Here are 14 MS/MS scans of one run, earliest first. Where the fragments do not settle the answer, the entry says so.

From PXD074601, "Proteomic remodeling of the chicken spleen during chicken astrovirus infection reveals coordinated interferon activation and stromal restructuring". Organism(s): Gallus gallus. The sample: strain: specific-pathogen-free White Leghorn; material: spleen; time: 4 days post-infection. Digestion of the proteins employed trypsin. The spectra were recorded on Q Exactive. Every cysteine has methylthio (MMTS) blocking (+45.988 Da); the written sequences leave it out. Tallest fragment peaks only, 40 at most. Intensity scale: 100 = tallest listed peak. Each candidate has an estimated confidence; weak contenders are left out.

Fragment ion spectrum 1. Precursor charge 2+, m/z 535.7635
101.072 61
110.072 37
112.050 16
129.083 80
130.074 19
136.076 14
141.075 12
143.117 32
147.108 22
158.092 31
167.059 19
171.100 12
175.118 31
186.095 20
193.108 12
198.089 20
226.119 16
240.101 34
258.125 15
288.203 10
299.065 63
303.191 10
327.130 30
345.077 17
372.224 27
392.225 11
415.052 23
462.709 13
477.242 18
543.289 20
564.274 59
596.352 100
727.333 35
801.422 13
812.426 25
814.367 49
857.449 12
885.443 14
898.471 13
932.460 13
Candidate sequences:
- NADNIGNPQK	0.45
- something else	0.55
Marked peaks: imm. Q 101.07, a2 158.09, y3 372.22, y5 543.29, y8 885.44

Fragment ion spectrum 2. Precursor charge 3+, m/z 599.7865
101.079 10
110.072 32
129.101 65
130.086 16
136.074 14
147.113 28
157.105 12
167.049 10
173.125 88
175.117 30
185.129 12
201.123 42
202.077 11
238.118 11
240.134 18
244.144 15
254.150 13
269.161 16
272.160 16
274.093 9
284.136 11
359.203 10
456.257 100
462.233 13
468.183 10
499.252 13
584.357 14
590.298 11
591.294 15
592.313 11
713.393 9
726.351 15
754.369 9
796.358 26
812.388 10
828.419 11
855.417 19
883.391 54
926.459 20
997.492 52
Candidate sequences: unidentified

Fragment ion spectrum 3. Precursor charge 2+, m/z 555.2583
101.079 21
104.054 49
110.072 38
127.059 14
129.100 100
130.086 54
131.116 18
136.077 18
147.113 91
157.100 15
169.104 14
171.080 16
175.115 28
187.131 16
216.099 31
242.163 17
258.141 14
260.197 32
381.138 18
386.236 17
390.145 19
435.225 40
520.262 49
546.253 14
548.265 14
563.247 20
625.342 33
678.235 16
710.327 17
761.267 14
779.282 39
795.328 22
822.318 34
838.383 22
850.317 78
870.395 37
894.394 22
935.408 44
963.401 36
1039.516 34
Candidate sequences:
- CREENTALK	0.75
- something else	0.25
Marked peaks: y1-NH3 130.09, y1 147.11, y2 260.20, b6-H2O++ 381.14, b6++ 390.15, precursor-H2O++ 546.25, b5 678.24, b6-H2O 761.27, b6 779.28, b7 850.32, a8 935.41, b8 963.40

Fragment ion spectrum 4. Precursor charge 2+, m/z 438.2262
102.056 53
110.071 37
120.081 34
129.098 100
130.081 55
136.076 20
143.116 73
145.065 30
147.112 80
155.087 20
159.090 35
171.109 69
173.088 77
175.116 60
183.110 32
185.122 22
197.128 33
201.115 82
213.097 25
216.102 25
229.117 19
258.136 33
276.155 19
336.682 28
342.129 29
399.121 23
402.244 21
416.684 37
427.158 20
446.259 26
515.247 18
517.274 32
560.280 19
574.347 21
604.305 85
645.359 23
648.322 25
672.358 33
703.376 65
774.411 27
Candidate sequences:
- TELQQEK	0.70
- something else	0.30
Marked peaks: imm. E 102.06, y1 147.11, y2 276.16, y4-NH3 515.25, y5 645.36, y6 774.41

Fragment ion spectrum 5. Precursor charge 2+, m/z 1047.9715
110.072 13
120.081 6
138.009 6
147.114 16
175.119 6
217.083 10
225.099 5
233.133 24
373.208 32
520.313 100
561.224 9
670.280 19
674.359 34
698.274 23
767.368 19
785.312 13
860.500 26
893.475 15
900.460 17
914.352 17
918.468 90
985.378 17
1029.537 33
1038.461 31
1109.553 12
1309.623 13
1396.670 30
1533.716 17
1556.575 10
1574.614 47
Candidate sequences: no reliable match

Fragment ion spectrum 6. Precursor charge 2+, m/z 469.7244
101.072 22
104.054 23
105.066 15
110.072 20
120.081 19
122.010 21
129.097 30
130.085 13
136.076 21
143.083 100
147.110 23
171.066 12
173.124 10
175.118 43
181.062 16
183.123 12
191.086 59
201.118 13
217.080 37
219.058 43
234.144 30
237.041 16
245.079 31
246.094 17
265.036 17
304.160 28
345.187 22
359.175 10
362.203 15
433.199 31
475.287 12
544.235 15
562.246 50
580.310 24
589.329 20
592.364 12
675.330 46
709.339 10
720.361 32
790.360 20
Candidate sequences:
- SMMNLQSK	0.95
Backbone bonds with an ion: 4 of 7
Marked peaks: imm. Q 101.07, imm. M 104.05, y1-NH3 130.09, a2 191.09, y2 234.14, internal-MNL 359.18, y3 362.20, y4 475.29, y5 589.33

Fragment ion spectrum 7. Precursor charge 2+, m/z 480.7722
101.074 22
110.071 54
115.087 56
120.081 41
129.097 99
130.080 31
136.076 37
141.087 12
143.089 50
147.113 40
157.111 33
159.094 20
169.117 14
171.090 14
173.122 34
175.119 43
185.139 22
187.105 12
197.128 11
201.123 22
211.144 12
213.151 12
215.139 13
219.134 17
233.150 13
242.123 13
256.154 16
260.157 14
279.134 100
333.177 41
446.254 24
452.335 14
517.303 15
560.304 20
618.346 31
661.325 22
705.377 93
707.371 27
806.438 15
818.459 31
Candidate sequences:
- VSEKALGEK	0.70
- something else	0.30
Marked peaks: y1 147.11, b2 187.11, y3 333.18, y4 446.25, y5 517.30

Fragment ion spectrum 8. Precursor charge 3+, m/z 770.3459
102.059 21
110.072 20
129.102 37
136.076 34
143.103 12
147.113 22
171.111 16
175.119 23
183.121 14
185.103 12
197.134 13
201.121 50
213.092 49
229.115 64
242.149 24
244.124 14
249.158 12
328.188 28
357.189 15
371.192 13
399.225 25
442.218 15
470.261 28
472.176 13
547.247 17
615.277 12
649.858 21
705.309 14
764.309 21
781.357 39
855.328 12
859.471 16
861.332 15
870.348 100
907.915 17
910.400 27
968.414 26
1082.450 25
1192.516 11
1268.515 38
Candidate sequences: no peptide assigned

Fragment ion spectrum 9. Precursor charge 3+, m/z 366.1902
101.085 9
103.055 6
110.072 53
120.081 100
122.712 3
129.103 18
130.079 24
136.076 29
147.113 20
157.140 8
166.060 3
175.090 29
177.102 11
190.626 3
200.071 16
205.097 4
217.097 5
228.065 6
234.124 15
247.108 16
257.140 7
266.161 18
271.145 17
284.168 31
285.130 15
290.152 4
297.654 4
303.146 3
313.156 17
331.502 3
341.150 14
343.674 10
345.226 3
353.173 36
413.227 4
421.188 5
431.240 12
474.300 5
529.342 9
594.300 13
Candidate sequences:
- NFIQYFHK	0.60
- something else	0.40
Marked peaks: imm. H 110.07, imm. F 120.08, y1-H2O 129.10, imm. Y 136.08, y1 147.11, a2 234.12, y2-H2O 266.16, y2 284.17, y4++ 297.65, y5-NH3++ 353.17, y3-H2O 413.23, y3 431.24, y4 594.30

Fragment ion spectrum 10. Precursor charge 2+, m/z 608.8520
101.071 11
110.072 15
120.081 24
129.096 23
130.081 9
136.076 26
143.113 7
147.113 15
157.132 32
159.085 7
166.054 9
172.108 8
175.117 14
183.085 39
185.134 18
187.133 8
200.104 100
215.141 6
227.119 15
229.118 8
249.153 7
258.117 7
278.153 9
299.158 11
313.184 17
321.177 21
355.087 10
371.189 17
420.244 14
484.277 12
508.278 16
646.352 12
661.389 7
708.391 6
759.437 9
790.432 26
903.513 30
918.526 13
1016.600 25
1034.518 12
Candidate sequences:
- AQILEQIVSSK selected as M+1	0.90
Backbone bonds with an ion: 7 of 10
Marked peaks: imm. Q 101.07, y1 147.11, a2 172.11, b2 200.10, b3 313.18, y3 321.18, y4 420.24, internal-QILE 484.28, y6 661.39, y7 790.43, y8 903.51, y9 1016.60

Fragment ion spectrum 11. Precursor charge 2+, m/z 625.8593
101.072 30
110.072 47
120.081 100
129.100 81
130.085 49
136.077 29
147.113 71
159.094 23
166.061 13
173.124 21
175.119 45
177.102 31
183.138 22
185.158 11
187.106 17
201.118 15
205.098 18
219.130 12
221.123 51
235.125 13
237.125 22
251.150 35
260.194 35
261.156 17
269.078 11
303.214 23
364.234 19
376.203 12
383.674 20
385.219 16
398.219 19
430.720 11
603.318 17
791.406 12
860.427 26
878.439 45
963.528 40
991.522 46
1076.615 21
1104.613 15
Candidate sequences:
- RIDFSTASLLK	0.85
- something else	0.15
Backbone bonds with an ion: 5 of 10
Marked peaks: imm. F 120.08, y1-NH3 130.09, y1 147.11, y2 260.19, b3 385.22, b8-H2O++ 430.72, b7 791.41, b8-H2O 860.43, b8 878.44, a9 963.53, b9 991.52, a10 1076.62, b10 1104.61

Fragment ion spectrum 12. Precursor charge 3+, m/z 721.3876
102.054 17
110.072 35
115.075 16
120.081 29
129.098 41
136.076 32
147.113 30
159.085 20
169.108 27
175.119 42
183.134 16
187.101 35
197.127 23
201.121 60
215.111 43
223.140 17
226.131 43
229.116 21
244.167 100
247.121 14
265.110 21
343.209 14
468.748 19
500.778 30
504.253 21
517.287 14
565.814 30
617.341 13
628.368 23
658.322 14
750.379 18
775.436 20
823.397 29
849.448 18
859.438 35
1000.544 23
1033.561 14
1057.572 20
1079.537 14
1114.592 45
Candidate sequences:
- TAICNLILGSPPSKVYGNIR	0.30
- something else	0.70
Marked peaks: imm. Y 136.08, y1 175.12, y9++ 517.29, y10++ 565.81, y9 1033.56

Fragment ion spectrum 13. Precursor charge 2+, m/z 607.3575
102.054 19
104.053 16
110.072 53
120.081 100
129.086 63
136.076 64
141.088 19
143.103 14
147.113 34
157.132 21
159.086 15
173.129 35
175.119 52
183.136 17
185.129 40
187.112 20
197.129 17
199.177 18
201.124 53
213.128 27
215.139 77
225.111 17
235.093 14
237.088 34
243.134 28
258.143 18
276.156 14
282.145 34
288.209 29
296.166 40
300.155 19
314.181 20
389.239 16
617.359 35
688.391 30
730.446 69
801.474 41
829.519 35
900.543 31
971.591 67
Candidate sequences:
- EIAAVLSLLER	0.85
- something else	0.15
Backbone bonds with an ion: 6 of 10
Marked peaks: a1 102.05, y1 175.12, a2 215.14, b2 243.13, y5 617.36, y6 730.45, y7 829.52, y8 900.54, y9 971.59

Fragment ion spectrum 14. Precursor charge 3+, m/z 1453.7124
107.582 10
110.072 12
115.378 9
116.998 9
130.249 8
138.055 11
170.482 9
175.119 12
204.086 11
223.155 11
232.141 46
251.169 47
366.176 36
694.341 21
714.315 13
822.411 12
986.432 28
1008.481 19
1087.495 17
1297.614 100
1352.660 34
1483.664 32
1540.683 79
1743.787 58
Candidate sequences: unknown